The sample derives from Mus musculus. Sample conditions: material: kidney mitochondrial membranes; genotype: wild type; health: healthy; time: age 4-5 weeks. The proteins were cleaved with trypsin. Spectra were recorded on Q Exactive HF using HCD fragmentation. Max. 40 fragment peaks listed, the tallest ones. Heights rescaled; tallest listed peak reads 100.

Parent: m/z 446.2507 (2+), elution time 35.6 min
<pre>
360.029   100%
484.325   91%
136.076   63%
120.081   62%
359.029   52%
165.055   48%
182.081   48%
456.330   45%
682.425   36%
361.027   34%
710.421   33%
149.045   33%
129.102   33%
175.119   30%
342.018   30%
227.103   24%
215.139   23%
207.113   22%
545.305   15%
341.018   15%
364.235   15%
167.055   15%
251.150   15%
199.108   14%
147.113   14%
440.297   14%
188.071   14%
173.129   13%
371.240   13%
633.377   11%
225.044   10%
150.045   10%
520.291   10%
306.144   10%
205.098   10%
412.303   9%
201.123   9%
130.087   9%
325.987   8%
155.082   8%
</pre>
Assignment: RLTLPEY (prob. 0.80)
Neutral mass: 890.487 Da
Explained peaks: 136.076 imm. Y, 182.081 y1, 371.240 b3, 456.330 a4, 484.325 b4, 682.425 a6, 710.421 b6